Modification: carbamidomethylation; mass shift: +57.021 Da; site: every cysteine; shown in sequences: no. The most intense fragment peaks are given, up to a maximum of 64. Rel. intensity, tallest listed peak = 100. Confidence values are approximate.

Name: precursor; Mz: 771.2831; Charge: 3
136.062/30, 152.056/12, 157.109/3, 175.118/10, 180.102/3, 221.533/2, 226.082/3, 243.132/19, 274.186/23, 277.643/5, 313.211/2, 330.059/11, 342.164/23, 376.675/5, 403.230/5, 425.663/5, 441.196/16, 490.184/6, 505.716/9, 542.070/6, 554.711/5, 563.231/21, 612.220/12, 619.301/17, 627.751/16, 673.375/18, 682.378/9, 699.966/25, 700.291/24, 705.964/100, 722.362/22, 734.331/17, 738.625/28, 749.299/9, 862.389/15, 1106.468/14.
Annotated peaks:
parent-H3PO4³⁺: 738.625
y(2): 274.186
b(6)-H3PO4²⁺: 342.164
b(4)²⁺: 243.132
y(6): 734.331
y(5): 619.301
y(7): 862.389
y(9): 1106.468
b(10)-H3PO4²⁺: 612.220
y(1): 175.118
b(8)-H3PO4²⁺: 490.184
b(9)-H3PO4²⁺: 554.711
b(7)-H3PO4²⁺: 425.663
b(5)-H3PO4²⁺: 277.643
y(3): 403.230
b(2)²⁺: 157.109
b(2): 313.211
Proposed sequence: RRGDS(ph)ES(ph)EEDEQDSEEVR, probability 99%
Theoretical neutral mass: 2310.8275 Da
Bond coverage: 9 of 17
Source protein: Splicing factor C9orf78 (C9orf78, Q9NZ63)
Species: Homo sapiens
Observed mass: 2310.827 Da

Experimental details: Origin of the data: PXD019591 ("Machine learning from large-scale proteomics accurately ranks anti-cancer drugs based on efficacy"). Organism of origin: Homo sapiens. Sample details: material: cancer cell line. Proteolysis was carried out with trypsin. Data acquired on Q Exactive Plus.